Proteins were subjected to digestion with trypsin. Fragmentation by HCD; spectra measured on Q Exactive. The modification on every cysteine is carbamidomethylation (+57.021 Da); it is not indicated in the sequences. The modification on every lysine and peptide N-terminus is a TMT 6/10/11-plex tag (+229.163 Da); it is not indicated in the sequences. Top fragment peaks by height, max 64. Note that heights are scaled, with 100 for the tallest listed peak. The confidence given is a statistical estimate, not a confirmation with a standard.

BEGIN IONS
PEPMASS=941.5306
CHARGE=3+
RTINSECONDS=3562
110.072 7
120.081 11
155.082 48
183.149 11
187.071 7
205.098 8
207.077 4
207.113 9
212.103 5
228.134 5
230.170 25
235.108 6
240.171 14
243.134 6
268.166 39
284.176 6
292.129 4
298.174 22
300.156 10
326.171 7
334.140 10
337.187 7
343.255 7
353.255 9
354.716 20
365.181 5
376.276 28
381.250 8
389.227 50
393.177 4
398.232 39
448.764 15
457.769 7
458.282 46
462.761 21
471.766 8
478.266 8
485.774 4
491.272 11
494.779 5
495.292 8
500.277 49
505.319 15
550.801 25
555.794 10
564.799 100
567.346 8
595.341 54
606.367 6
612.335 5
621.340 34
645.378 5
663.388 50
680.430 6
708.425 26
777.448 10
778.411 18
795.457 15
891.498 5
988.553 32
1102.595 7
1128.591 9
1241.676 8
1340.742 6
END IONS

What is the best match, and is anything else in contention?
IDHLSFGELVPGIINPLDGTEK
Certainty: 99%

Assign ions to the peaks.
376.276 y1 +K | 505.319 y2 +E | 606.367 y3 +T | 663.388 y4 +G | 778.411 y5 +D | 891.498 y6 +L | 988.553 y7 +P | 494.779 y7²⁺ | 1102.595 y8 +N | 343.255 b1 +I | 458.282 b2 +D | 595.341 b3 +H | 298.174 b3²⁺ | 708.425 b4 +L | 354.716 b4²⁺ | 795.457 b5 +S | 398.232 b5²⁺ | 471.766 b6²⁺ +F | 500.277 b7²⁺ +G | 1128.591 b8 +E | 564.799 b8²⁺ | 1241.676 b9 +L | 621.340 b9²⁺ | 1340.742 b10 +V | 645.378 y4-H2O | 485.774 y7-H2O²⁺ | 777.448 b5-H2O | 389.227 b5-H2O²⁺ | 462.761 b6-H2O²⁺ | 491.272 b7-H2O²⁺ | 555.794 b8-H2O²⁺ | 612.335 b9-H2O²⁺ | 567.346 a3 | 680.430 a4 | 155.082 PG internal | 187.071 GE internal | 205.098 FG internal | 207.113 SF-CO internal | 212.103 NP internal | 228.134 IN internal | 235.108 SF internal | 243.134 EL internal | 268.166 PGI internal | 292.129 SFG internal | 300.156 GEL internal | 326.171 PLD internal | 334.140 FGE internal | 381.250 PGII internal | 495.292 PGIIN internal | 110.072 imm H | 120.081 imm F | 230.170 whole tag

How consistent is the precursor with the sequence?
Calc. m/z 941.5283, error +2.4 ppm.